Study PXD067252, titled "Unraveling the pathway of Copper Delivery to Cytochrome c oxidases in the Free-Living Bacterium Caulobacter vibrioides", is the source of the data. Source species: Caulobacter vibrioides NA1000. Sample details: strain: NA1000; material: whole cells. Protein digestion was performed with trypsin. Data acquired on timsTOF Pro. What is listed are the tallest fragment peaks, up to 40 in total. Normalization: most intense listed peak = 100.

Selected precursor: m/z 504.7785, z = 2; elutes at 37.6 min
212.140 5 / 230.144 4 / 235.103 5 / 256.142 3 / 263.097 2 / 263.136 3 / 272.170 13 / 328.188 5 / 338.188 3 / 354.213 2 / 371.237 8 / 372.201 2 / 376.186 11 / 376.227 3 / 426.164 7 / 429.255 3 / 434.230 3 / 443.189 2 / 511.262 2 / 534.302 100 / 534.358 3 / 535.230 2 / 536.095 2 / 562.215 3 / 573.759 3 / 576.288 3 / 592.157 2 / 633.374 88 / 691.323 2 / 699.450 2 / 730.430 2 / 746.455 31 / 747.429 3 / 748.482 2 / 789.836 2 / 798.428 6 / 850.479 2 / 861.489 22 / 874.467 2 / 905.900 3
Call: FDIVYVPR
Estimated probability: 0.99
Modified residues: none | Calculated mass: 1007.5440 Da | Share of listed intensity explained: 75% | Bonds covered: 6 of 7 | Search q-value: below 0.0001 | Residues whose order the peaks leave open: P7-R8
Fragment matches: 272.170 (y2) | 328.188 (int DIV) | 354.213 (y3-17) | 371.237 (y3) | 376.186 (b3) | 534.302 (y4) | 633.374 (y5) | 746.455 (y6) | 861.489 (y7)